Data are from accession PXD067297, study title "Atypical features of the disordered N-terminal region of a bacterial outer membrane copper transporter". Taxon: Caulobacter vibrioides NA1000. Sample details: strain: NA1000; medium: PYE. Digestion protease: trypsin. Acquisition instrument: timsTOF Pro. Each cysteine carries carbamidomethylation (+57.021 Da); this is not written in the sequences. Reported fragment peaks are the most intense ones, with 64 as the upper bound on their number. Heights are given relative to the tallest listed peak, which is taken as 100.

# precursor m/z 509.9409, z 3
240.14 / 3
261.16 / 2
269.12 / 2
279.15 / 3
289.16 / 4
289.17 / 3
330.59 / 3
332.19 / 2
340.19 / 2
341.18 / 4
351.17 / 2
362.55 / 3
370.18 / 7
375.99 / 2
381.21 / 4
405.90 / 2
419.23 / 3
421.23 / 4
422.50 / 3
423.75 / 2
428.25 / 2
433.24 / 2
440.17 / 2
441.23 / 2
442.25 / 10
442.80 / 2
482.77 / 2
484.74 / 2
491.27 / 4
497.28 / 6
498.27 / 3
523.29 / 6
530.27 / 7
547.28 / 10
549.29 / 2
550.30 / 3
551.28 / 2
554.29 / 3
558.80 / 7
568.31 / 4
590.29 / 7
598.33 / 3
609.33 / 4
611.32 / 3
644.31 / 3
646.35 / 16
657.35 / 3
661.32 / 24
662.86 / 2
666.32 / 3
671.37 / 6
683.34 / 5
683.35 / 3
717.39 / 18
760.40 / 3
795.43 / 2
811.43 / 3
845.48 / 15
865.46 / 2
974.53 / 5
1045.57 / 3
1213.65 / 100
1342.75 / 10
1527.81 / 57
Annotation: 261.16 -> y3, 332.19 -> y4, 419.23 -> y5, 547.28 -> y6, 646.35 -> y7, 717.39 -> y8, 845.48 -> y9, 974.53 -> y10, 1045.57 -> y11, 523.29 -> y11²⁺, 558.80 -> y12²⁺, 1213.65 -> y13, 671.37 -> y14²⁺, 554.29 -> b6, 683.34 -> b7, 811.43 -> b8, 491.27 -> b10²⁺, 662.86 -> b14²⁺, 530.27 -> y6-NH3, 550.30 -> y12-NH3²⁺, 598.33 -> y13-H2O²⁺, 666.32 -> b7-NH3, 865.46 -> b9-NH3, 1527.81 -> p, 240.14 -> internal-PAA, 568.31 -> internal-PAAEKA
Ranked matches:
1. DAKPAAEKAVQSAGGK (99%)
Chemical formula: C64H110N20O23
Mass error: -2.9 ppm
Cleavages seen: 13 of 15
Protein: TonB-dependent receptor (CCNA_03248, A0A0H3CB68)
Taxon: Caulobacter vibrioides